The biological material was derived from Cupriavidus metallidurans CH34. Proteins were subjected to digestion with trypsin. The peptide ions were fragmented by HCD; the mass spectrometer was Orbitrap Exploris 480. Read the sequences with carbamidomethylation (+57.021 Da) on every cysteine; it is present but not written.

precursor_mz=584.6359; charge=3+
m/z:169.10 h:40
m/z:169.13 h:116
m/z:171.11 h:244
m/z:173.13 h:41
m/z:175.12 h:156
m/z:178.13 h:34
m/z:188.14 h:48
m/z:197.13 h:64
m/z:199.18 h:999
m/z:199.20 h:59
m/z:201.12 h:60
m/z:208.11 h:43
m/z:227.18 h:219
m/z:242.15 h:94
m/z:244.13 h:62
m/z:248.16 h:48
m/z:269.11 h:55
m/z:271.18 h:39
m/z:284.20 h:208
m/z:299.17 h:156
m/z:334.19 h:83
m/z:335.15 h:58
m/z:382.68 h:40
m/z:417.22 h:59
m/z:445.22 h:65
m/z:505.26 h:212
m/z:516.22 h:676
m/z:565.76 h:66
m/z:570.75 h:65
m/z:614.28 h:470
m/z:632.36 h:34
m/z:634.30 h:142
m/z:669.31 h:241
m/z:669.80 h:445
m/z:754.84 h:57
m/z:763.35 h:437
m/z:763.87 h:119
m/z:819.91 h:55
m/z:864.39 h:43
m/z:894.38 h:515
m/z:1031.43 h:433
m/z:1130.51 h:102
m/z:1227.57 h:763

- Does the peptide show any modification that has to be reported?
  Nope.

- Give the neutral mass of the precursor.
  Applying (m/z − 1.00728) × 3 yields 1750.886 Da.

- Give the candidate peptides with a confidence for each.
    LLGLQPVHMEEGLCR, almost certain

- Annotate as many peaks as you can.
  175.12: y1+, 335.15: y2+, 505.26: y4+, 634.30: y5+, 763.35: y6+, 894.38: y7+, 1031.43: y8+, 516.22: y8++, 1130.51: y9+, 565.76: y9++, 1227.57: y10+, 614.28: y10++, 819.91: y14++, 227.18: b2+, 284.20: b3+, 669.31: y11-H2O++, 669.80: y11-NH3++, 754.84: y13-NH3++, 199.18: a2+, 169.13: int(PV-CO), 171.11: int(LG), 197.13: int(PV), 242.15: int(LQ), 269.11: int(HM), 299.17: int(GLQ), 334.19: int(PVH)

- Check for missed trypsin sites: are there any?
  There are none.

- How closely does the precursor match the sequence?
  Referenced to the computed m/z of 584.6359, the error is 0.0 ppm.

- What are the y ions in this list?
  y1, y2, y4, y5, y6, y7, y8, y9, y10 and y14.

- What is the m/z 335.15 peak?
  m/z 335.15 is identified as y2+, representing the last 2 residues (CR), charge 1+.